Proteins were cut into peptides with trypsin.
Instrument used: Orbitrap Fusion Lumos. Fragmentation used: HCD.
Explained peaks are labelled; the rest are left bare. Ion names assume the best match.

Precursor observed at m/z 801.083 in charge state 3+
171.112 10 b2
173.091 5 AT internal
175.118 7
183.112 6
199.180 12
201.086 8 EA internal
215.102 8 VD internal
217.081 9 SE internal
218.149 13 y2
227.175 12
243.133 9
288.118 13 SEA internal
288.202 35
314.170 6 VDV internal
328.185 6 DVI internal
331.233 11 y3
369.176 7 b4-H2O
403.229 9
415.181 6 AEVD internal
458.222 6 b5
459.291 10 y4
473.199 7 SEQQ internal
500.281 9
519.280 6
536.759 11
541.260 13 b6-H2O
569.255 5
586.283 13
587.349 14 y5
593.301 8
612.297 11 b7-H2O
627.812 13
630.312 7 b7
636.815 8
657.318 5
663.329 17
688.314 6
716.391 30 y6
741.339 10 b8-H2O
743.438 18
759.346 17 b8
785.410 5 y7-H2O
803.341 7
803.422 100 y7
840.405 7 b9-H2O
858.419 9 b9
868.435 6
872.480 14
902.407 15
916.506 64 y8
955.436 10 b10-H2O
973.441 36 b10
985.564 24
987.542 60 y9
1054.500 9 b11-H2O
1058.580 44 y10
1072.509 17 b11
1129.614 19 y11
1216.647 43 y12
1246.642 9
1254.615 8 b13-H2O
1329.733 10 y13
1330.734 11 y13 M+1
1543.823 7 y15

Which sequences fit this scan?
AVSEATAEVDVISAAALSEQQLAK
Confidence: very strong, 99%